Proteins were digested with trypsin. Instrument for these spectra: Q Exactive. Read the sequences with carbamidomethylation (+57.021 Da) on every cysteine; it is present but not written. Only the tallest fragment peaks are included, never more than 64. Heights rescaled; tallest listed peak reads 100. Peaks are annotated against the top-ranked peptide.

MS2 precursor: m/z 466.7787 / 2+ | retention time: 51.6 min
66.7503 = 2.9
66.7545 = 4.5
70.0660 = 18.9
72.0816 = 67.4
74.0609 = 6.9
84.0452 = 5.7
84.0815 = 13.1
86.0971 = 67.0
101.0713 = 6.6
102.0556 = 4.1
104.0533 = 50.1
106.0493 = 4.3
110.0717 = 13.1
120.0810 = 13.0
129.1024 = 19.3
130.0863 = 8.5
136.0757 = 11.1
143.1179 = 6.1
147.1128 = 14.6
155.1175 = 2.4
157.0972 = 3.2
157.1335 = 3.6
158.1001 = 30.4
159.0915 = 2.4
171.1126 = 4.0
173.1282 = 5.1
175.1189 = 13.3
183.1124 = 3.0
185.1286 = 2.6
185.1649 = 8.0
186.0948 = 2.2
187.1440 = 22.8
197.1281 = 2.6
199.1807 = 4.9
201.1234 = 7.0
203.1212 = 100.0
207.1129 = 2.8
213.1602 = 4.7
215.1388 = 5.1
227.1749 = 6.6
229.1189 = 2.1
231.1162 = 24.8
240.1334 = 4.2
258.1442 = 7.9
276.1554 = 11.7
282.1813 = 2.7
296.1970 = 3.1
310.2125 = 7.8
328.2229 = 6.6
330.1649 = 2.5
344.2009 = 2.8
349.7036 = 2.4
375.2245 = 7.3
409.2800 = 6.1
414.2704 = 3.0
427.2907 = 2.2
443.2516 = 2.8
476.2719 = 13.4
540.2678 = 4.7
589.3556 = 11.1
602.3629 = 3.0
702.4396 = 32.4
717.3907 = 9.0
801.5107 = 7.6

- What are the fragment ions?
  * 147.1128 = y1 +K
* 276.1554 = y2 +E
* 375.2245 = y3 +V
* 476.2719 = y4 +T
* 589.3556 = y5 +L
* 702.4396 = y6 +L
* 801.5107 = y7 +V
* 231.1162 = b2 +MV
* 344.2009 = b3 +L
* 129.1024 = y1-18
* 130.0863 = y1-17
* 258.1442 = y2-18
* 203.1212 = a2
* 173.1282 = TV-28 internal
* 183.1124 = TV-18 internal
* 185.1649 = VL-28 internal
* 187.1440 = LT-28 internal
* 197.1281 = LT-18 internal
* 199.1807 = LL-28 internal
* 201.1234 = TV internal
* 213.1602 = VL internal
* 215.1388 = LT internal
* 227.1749 = LL internal
* 229.1189 = VE internal
* 310.2125 = LLT-18 internal
* 328.2229 = LLT internal
* 330.1649 = TVE internal
* 427.2907 = VLLT internal
* 443.2516 = LTVE internal
* 72.0816 = imm(V)
* 74.0609 = imm(T)
* 84.0452 = imm(E-18)
* 84.0815 = imm(K-17)
* 86.0971 = imm(L/I)
* 102.0556 = imm(E)
* 104.0533 = imm(M)

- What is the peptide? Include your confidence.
  MVLLTVEK, 0.99

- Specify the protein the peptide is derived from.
  S-adenosyl-L-methionine: L-methionine S-methyltransferase (MXAN_1123, Q1DD90), residues 480 to 487.

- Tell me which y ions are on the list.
  y1, y2, y3, y4, y5, y6 and y7.

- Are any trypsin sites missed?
  No missed cleavages.

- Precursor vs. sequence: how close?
  Referenced to the computed m/z of 466.7779, the error is +1.7 ppm.